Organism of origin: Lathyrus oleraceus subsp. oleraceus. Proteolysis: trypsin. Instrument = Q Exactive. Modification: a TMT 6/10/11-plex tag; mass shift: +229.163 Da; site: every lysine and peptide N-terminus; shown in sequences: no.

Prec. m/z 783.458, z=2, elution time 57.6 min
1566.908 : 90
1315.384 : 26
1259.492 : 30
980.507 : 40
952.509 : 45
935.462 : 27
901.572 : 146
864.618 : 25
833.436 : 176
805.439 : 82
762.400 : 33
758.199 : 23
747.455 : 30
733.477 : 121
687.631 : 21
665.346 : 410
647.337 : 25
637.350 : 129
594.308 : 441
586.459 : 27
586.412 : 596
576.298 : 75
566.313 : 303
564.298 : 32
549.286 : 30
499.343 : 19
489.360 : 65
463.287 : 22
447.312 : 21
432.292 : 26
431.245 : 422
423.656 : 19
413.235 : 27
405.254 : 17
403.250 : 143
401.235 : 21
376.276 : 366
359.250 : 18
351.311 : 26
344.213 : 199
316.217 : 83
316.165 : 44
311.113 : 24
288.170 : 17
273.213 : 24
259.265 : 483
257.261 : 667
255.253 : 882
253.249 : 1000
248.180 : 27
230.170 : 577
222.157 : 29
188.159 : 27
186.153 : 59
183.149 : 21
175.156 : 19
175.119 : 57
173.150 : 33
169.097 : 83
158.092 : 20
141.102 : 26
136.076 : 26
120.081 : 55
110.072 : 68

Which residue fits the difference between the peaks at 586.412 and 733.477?
gap=147.065; residue=phenylalanine (F); residue mass=147.068

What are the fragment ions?
120.081: Imm-F
136.076: Imm-Y
141.102: internal-AP-28
169.097: internal-AP
230.170: whole tag
316.165: internal-PAF
316.217: a1
344.213: b1
359.250: y1-17
376.276: y1
403.250: a2
413.235: b2-18
431.245: b2
489.360: y2
566.313: a3
576.298: b3-18
586.412: y3
594.308: b3
637.350: a4
647.337: b4-18
665.346: b4
733.477: y4
762.400: b5
805.439: a6
833.436: b6
901.572: y6
952.509: a7
980.507: b7

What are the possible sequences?
NSYAPAFPLK (99%)

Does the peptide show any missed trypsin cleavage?
No site was missed.